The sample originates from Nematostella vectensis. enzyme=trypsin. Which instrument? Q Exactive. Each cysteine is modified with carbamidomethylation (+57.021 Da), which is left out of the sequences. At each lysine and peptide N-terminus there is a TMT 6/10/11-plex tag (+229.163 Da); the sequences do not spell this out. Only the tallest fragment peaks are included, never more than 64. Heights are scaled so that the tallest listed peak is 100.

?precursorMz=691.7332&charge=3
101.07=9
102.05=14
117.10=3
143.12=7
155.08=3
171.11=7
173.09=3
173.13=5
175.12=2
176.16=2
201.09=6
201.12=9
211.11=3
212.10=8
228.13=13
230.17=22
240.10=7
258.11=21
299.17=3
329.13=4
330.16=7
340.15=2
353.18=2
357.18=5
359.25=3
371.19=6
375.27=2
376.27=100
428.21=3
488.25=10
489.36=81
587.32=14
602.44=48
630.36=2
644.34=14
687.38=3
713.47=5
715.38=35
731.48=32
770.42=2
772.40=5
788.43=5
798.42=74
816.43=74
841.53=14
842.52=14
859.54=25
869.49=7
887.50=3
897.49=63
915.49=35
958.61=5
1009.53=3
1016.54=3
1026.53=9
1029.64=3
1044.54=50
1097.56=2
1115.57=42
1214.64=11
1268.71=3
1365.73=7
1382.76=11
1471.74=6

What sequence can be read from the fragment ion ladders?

Precursor m/z = 691.7332, charge = 3+, neutral mass = 2072.178 Da.

Reading the y ions from the C-terminus, with water plus a proton (19.018) as the start:
y1 376.27: +357.25 = K(+229.16)
y2 489.36: +113.09 = L/I
y3 602.44: +113.08 = L/I
y4 731.48: +129.04 = E
y5 859.54: +128.06 = Q
y6 958.61: +99.07 = V
y7 1029.64: +71.03 = A
Last y ion to MH+: 1043.55 = a gap that this step does not resolve

Reading the b ions from the N-terminus, with a proton (1.007) as the start:
b2 488.25: +487.24 = a mass that would fit E + E, after taking off the terminal +229.16
b3 587.32: +99.07 = V
b4 644.34: +57.02 = G
b5 715.38: +71.04 = A
b6 816.43: +101.05 = T
b7 915.49: +99.06 = V
b8 1044.54: +129.05 = E
b9 1115.57: +71.03 = A
b10 1214.64: +99.07 = V
b12 1471.74: +257.10 = a mass that would fit A + W, or C(+57.02) + P, or E + Q
MH+ minus water minus the last b ion: 583.43 = a gap that this step does not resolve

Combined: [487.24 Da]VGATVEAVQELLK. These steps give only the mass of each gap. L = Leu or Ile.

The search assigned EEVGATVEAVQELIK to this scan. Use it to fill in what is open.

487.24 Da is (+229.16)-EE, whose residues add up to 487.248.
The peptide's calculated mass is 2072.177 Da.

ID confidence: confident, 99%
Peak labels: {"376.27": "y1", "489.36": "y2", "798.42": "b6-H2O", "816.43": "b6", "897.49": "b7-H2O", "1044.54": "b8", "602.44": "y3", "1115.57": "b9", "715.38": "b5", "915.49": "b7", "731.48": "y4", "859.54": "y5", "230.17": "tag ion", "258.11": "int(QE)", "644.34": "b4", "587.32": "b3", "842.52": "y5-NH3", "102.05": "imm. E", "841.53": "y5-H2O", "228.13": "int(VQ)", "1214.64": "b10", "488.25": "b2", "1026.53": "b8-H2O", "101.07": "imm. Q", "201.12": "int(TV)", "330.16": "int(TVE)", "143.12": "int(AV-CO)", "240.10": "int(QE-H2O)", "171.11": "int(AV)", "201.09": "int(EA)", "1471.74": "b12", "371.19": "int(QEL)", "788.43": "a6", "958.61": "y6", "173.13": "int(TV-CO)", "713.47": "y4-H2O", "357.18": "int(VQE)", "299.17": "int(AVQ)", "887.50": "a7", "1029.64": "y7", "687.38": "a5", "155.08": "int(AT-H2O)", "173.09": "int(AT)", "428.21": "int(EAVQ)", "359.25": "y1-NH3", "1016.54": "a8", "353.18": "int(QEL-H2O)", "1097.56": "b9-H2O"}